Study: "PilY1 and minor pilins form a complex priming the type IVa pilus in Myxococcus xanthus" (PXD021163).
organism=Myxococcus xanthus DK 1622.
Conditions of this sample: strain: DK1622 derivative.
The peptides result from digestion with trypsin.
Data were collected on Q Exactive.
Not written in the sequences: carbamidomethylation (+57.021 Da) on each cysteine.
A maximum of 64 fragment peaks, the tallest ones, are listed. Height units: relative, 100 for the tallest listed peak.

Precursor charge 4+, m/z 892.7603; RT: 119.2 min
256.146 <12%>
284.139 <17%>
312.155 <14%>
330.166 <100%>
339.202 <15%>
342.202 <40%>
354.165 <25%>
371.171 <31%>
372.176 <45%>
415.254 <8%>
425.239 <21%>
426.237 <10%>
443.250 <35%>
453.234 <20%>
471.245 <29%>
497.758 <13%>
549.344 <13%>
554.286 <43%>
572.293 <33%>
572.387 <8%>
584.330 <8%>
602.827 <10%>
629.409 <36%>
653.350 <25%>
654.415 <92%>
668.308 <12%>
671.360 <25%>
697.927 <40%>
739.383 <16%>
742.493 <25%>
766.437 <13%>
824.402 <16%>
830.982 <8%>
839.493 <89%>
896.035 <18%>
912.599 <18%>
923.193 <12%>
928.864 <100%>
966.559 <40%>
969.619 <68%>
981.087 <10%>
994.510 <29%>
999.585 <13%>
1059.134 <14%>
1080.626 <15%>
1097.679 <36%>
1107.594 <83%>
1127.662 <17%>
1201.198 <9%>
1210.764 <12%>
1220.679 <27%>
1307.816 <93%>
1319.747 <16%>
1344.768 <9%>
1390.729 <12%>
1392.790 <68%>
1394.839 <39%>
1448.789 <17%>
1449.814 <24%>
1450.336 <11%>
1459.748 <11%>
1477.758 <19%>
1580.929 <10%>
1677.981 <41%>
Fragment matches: 572.387 y5, 629.409 y6 +G, 742.493 y7 +L, 912.599 y9 +GL, 969.619 y10 +G, 1097.679 y11 +Q, 549.344 y11^2, 1210.764 y12 +L, 1307.816 y13 +P, 654.415 y13^2, 1394.839 y14 +S, 697.927 y14^2, 1580.929 y15 +W, 1677.981 y16 +P, 839.493 y16^2, 896.035 y17^2 +L, 981.087 y19^2 +GI, 1059.134 y21^2 +GV, 1127.662 y22^2 +H, 1201.198 y23^2 +F, 1392.790 y27^2, 928.864 y27^3, 966.559 y28^3 +L, 999.585 y29^3 +V, 330.166 b3 +TVE, 443.250 b4 +L, 572.293 b5 +E, 671.360 b6 +V, 830.982 y16-NH3^2, 312.155 b3-H2O, 425.239 b4-H2O, 554.286 b5-H2O, 653.350 b6-H2O, 766.437 b7-H2O, 415.254 a4, 256.146 int(PW-CO), 284.139 int(PW), 339.202 int(PLQ), 342.202 int(VEL), 354.165 int(ELE-H2O), 371.171 int(PWS), 372.176 int(ELE), 426.237 int(SPLQ), 471.245 int(VELE)
Candidate: TVELEVLPSAQFHGVGILPWSPLQGGLLGGVLRK
Confidence in the match: about even
Other possibilities: TVELEVIPSAQFHGVGILPWSPLQGGLLGGVLRK [about even]
Observed mass: 3567.012 Da